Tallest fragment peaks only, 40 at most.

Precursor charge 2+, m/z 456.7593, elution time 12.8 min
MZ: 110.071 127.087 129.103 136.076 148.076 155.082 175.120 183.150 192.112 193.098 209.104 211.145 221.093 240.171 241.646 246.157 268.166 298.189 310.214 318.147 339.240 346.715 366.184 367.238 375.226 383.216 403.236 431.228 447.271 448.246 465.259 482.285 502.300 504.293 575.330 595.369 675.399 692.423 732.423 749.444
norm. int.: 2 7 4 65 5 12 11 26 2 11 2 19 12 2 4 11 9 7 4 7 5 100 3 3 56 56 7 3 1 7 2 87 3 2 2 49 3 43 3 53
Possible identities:
1. YGPLVHAR	99%
Mods: none
Calculated mass: 911.4977 Da
Mass error: +6.9 ppm
Explained intensity: 96%
Bond coverage: 7 of 7
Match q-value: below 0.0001
Precursor neutral mass: 911.504 Da
Residues the ladder does not order: none
Explained peaks: imm(H) = 110.071 | internal GP-CO = 127.087 | imm(Y) = 136.076 | internal GP = 155.082 | y1 = 175.120 | internal PL-CO = 183.150 | a2 = 193.098 | internal HA = 209.104 | internal PL = 211.145 | b2 = 221.093 | y4(2+) = 241.646 | y2 = 246.157 | internal GPL = 268.166 | y5(2+) = 298.189 | internal PLV = 310.214 | b3 = 318.147 | y6(2+) = 346.715 | internal GPLV = 367.238 | y7(2+) = 375.226 | y3 = 383.216 | a4 = 403.236 | b4 = 431.228 | internal PLVH = 447.271 | precursor-NH3(2+) = 448.246 | y4-NH3 = 465.259 | y4 = 482.285 | y5 = 595.369 | y6-NH3 = 675.399 | y6 = 692.423 | y7-NH3 = 732.423 | y7 = 749.444

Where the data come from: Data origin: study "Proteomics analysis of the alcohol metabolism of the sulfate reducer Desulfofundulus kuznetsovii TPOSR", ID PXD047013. Sample organism: Desulfofundulus sp. TPOSR. Conditions of this sample: strain: TPOSR (DSM 110707); genome: GCF_011393055.1; material: cells; treatment: lactate (20 mM) as electron donor; time: mid-exponential phase. The enzyme used for digestion was trypsin. Instrument: Orbitrap Exploris 480 (fragmentation by HCD).